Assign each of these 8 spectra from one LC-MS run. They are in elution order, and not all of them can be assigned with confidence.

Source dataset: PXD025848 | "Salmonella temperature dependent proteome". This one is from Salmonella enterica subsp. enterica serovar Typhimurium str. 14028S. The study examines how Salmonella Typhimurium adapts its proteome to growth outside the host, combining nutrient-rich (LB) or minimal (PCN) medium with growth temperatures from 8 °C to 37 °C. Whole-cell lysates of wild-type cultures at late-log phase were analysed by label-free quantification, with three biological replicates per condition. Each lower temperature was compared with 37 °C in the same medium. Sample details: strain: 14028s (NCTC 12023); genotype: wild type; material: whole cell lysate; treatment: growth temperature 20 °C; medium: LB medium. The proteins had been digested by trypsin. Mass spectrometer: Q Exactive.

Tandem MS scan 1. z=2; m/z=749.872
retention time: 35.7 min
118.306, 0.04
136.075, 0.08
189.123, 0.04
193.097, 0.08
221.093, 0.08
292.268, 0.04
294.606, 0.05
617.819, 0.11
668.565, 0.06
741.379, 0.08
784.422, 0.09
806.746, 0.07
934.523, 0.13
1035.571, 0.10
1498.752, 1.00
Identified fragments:
- 934.523: y9
- 1035.571: y10 +T
- 221.093: b2 +GY
- 193.097: a2
- 136.075: immonium Y
Proposed sequence: GYAGDTATTSEVKAK (prob. 60%)

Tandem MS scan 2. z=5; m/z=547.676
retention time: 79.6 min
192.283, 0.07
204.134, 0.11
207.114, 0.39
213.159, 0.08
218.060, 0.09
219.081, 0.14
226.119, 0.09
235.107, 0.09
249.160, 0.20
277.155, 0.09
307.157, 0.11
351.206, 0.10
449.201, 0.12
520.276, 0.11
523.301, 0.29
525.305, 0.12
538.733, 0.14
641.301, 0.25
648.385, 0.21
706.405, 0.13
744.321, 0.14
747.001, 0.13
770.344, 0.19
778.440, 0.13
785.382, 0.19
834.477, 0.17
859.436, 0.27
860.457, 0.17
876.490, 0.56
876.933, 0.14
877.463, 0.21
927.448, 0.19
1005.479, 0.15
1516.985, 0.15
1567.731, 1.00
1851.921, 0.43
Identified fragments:
- 927.448: y7
- 1567.731: y13
- 876.933: y15²⁺ +GK
- 1851.921: y16 +V
- 641.301: b5
- 770.344: b6 +E
- 1005.479: b18-H2O²⁺
Proposed sequence: KPDNWEIVGKPQSQEAYGC[+57.0215]MLRK (prob. 90%)

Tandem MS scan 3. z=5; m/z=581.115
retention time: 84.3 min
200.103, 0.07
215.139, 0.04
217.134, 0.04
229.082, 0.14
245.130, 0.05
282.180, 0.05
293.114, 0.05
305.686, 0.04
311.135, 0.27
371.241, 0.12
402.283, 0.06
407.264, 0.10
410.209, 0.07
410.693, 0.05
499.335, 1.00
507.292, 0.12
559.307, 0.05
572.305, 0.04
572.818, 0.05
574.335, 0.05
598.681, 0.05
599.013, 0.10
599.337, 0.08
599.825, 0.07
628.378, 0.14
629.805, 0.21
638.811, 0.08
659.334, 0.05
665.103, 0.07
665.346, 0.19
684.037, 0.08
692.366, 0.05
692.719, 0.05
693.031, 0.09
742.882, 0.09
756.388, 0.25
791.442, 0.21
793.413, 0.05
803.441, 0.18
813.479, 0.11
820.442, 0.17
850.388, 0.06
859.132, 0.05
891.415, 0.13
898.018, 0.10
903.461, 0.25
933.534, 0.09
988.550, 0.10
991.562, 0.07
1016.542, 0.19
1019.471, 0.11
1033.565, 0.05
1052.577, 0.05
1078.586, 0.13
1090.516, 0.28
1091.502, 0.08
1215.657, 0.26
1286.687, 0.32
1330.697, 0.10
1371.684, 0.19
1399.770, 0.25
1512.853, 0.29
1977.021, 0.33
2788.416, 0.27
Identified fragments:
- 402.283: y3 +VRK
- 499.335: y4 +P
- 628.378: y5 +E
- 791.442: y6 +Y
- 991.562: y8 +TV
- 1078.586: y9 +S
- 1215.657: y10 +H
- 1286.687: y11 +A
- 1399.770: y12 +I
- 1512.853: y13 +I
- 813.479: y14²⁺ +L
- 598.681: y16³⁺ +PA
- 200.103: b2 +QA
- 638.811: b12²⁺
- 305.686: y5-H2O²⁺
- 988.550: y18-NH3²⁺
- 311.135: b3-NH3
- 891.415: b8-H2O
- 1019.471: b9-H2O
- 1090.516: b10-H2O
- 1091.502: b10-NH3
- 629.805: b12-H2O²⁺
- 1371.684: b13-H2O
- 742.882: b14-H2O²⁺
- 282.180: internal PAL
- 293.114: internal YE
Proposed sequence: QAQVVMHDQAPALIIAHSTVYEPVRK (prob. 99%)

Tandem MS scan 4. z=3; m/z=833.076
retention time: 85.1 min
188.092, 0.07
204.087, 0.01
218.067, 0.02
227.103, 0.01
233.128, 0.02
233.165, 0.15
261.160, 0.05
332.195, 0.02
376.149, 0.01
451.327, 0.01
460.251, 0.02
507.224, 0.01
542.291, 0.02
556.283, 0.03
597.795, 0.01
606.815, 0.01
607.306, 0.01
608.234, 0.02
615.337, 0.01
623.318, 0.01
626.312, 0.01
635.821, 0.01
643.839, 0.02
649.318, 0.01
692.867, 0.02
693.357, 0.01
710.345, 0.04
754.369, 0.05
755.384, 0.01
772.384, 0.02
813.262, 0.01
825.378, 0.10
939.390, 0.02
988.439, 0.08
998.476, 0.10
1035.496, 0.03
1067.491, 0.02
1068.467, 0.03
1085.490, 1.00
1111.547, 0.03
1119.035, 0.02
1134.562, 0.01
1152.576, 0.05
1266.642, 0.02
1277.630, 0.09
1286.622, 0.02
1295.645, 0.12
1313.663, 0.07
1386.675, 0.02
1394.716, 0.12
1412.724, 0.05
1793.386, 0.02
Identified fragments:
- 332.195: y3 +NAK
- 460.251: y4 +Q
- 623.318: y5 +Y
- 710.345: y6 +S
- 825.378: y7 +D
- 988.439: y8 +Y
- 1085.490: y9 +P
- 1386.675: y12 +TTV
- 1119.035: y19²⁺
- 261.160: b2 +FI
- 507.224: b4 +MD
- 772.384: b6 +KH
- 998.476: b8 +PE
- 1111.547: b9 +I
- 556.283: b9²⁺
- 606.815: b10²⁺ +T
- 1313.663: b11 +T
- 1412.724: b12 +V
- 755.384: b13²⁺ +P
- 1067.491: y9-H2O
- 1068.467: y9-NH3
- 754.369: b6-H2O
- 597.795: b10-H2O²⁺
- 1295.645: b11-H2O
- 1394.716: b12-H2O
- 233.165: a2
- 227.103: internal PE
- 376.149: internal PYD
Proposed sequence: FIMDKHPEITTVPYDSYQNAK (prob. 99%)

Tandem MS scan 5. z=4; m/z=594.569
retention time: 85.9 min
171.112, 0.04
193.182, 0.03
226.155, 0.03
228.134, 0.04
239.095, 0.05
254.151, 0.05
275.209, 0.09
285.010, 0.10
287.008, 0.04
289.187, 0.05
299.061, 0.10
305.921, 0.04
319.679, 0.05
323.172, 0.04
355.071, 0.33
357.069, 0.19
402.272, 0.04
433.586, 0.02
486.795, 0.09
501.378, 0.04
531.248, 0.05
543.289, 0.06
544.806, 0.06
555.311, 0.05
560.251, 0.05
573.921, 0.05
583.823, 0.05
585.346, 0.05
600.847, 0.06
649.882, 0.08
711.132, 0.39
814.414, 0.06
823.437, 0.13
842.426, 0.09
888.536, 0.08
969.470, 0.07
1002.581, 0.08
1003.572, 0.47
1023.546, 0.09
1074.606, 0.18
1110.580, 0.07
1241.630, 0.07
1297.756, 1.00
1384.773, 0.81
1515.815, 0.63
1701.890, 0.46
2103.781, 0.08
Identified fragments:
- 275.209: y2 +KK
- 501.378: y4 +LI
- 486.795: y8²⁺
- 600.847: y10²⁺ +LD
- 1297.756: y11 +P
- 1384.773: y12 +S
- 1515.815: y13 +M
- 1701.890: y15 +GE
- 171.112: b2 +IG
- 814.414: y14-NH3²⁺
- 254.151: b3-H2O
- 555.311: b6-H2O
- 842.426: b9-H2O
Proposed sequence: IGTISTTGEMSPLDAREDLIKK (prob. 90%)

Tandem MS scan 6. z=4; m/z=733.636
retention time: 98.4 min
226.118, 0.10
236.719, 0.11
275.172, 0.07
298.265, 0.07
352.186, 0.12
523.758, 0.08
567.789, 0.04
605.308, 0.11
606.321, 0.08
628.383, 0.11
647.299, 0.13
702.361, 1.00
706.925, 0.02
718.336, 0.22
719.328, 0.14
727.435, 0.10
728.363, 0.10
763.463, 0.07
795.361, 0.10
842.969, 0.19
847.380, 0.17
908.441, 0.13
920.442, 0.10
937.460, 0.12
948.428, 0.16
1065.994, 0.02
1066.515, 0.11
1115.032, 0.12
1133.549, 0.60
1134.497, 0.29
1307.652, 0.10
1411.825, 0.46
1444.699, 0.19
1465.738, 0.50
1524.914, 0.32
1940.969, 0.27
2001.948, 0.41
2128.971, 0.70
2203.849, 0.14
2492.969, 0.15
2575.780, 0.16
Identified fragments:
- 275.172: y3 +AGK
- 647.299: y6 +ENE
- 718.336: y7 +A
- 847.380: y8 +E
- 948.428: y9 +T
- 1134.497: y11 +GE
- 1411.825: b13
- 1524.914: b14 +L
- 842.969: b15²⁺ +C[+57.0215]
Proposed sequence: KFAVLKEQGLTPVLC[+57.0215]IGETEAENEAGK (prob. 90%)

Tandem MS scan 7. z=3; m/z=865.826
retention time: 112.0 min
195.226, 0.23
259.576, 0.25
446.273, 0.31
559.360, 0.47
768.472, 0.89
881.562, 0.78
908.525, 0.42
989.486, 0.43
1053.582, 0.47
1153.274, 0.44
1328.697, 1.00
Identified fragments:
- 446.273: y4
- 559.360: y5 +L
- 1328.697: y12
- 768.472: b8
- 881.562: b9 +I
Proposed sequence: RAVITGLGIVSSIGNNQQEVLASLR (prob. 60%)

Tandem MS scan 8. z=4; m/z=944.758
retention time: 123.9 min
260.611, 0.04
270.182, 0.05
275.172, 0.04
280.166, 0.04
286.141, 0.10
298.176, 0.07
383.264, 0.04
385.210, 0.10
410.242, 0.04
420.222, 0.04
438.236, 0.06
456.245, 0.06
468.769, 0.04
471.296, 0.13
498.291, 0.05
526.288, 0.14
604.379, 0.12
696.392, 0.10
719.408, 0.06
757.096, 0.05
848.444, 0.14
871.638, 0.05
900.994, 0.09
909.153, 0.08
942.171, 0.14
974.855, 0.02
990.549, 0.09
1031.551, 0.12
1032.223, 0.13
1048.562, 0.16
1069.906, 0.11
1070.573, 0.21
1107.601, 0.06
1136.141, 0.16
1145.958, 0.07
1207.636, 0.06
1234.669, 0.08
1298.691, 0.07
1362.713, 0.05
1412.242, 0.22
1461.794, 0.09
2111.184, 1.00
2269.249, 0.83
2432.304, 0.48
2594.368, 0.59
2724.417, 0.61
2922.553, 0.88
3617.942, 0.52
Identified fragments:
- 604.379: y5
- 719.408: y6 +D
- 848.444: y7 +E
- 1048.562: y9 +TV
- 1234.669: y11 +SV
- 2111.184: y19
- 2269.249: y21 +GT
- 757.096: y21³⁺
- 2432.304: y22 +Y
- 2724.417: y24 +EY
- 1362.713: y24²⁺
- 1412.242: y25²⁺ +V
- 2922.553: y26 +V
- 1461.794: y26²⁺
- 974.855: y26³⁺
- 1031.551: y28³⁺ +GI
- 1069.906: y29³⁺ +D
- 1107.601: y30³⁺ +L
- 3617.942: y33 +PSL
- 456.245: b5
- 1207.636: y22-H2O²⁺
- 438.236: b5-H2O
- 270.182: internal GIV
- 280.166: internal PSL-H2O
- 286.141: internal LDG
- 298.176: internal PSL
- 385.210: internal SPSL
- 526.288: internal PSLLD
Proposed sequence: ASPSLLDGIVVEYYGTPTPLRQLASVTVEDSRTLK (prob. 90%)